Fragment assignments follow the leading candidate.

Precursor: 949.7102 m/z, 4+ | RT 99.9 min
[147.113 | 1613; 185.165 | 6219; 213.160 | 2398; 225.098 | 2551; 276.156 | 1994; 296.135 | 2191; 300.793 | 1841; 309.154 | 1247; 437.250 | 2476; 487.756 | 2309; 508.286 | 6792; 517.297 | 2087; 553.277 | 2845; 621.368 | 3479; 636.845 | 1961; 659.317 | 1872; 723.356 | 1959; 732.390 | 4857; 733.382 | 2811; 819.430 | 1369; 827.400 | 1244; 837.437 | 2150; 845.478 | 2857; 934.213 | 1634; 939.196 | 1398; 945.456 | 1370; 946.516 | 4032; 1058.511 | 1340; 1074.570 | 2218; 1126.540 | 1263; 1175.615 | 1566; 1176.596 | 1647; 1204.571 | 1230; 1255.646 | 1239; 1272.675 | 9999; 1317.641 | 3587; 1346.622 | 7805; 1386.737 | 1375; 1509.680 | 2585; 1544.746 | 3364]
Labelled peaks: 147.113 is y1, 185.165 is a2, 213.160 is b2, 225.098 is int SH, 276.156 is y2, 296.135 is int SHA, 437.250 is b4, 487.756 is b9 2+, 508.286 is b5, 517.297 is y5, 621.368 is b6, 636.845 is y12 2+, 659.317 is b12 2+, 723.356 is b14 2+, 732.390 is y7, 819.430 is b8-H2O, 837.437 is b8, 845.478 is y8, 945.456 is prec-NH3 4+, 946.516 is y9, 1074.570 is y10, 1126.540 is y21 2+, 1175.615 is y11, 1204.571 is y23 2+, 1255.646 is y12-NH3, 1272.675 is y12, 1317.641 is b12, 1544.746 is b15
Top candidate: VISHAISEHVEDAGVHSGDATLM[+15.9949]LPTQTISQGAIEK with a potassium ion in place of a proton (+37.956 Da); the site is not settled
Match confidence: 85%
Alternative assignments: none in contention
Source protein: Carbamoyl-phosphate synthase [ammonia], mitochondrial (Cps1, P07756) | Protein positions: 1187-1222 | Observed mass: 3794.812 Da

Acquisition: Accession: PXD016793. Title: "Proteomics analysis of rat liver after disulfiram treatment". Species sampled: Rattus norvegicus. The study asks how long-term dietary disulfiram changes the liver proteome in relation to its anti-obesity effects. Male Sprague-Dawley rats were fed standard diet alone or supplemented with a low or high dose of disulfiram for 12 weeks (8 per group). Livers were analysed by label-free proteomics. Conditions of this sample: strain: Sprague-Dawley; material: liver; treatment: disulfiram; dose: 100 mg/kg body weight; medium: standard diet; time: 12 weeks. Protein digestion was performed with trypsin. Spectra were recorded on Q Exactive using HCD fragmentation.